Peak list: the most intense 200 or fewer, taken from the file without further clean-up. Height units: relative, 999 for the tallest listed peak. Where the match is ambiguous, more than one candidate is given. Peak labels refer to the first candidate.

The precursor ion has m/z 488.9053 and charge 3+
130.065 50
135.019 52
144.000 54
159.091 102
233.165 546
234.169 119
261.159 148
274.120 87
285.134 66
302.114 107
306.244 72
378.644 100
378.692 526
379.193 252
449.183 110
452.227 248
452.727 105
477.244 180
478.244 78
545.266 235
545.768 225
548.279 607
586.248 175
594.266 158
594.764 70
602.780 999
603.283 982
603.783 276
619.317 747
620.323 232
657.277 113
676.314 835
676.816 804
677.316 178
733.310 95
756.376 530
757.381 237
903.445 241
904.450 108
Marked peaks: y5+ (477.24), y6+ +A (548.28), y7+ +A (619.32), y8+ +H (756.38), y8++ (378.69), y9+ +F (903.45), y9++ (452.23), y10++ +W (545.27), y11++ +D (602.78), y12++ +F (676.31), b2+ +LF (261.16), y11-NH3++ (594.27), a2+ (233.17), internal DW-CO (274.12), internal FH (285.13), internal DW (302.11), internal FDW (449.18), imm W (159.09), a2+ 13C (234.17), y8++ 13C (379.19), y9++ 13C (452.73), y5+ 13C (478.24), y10++ 13C (545.77), y11-NH3++ 13C (594.76), y11++ 13C (603.28), y11++ 13C2 (603.78), y7+ 13C (620.32), y12++ 13C (676.82), y12++ 13C2 (677.32), y8+ 13C (757.38), y9+ 13C (904.45)
Top hit: LFDWFHAAGTSGR - high
Mods: none
Calculated monoisotopic mass: 1463.6946 Da
Intensity explained: 93%
Protein: histidine kinase (kdpD3, A0A0D8FW04)
Location: 441-453
Species: Ferrimicrobium acidiphilum
Order not shown by the fragments: G9-R13

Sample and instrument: The sample comes from Ferrimicrobium acidiphilum DSM 19497. Sample details: strain: DSM 19497; material: cells. Cleaved with trypsin. Acquired on Orbitrap Fusion with HCD.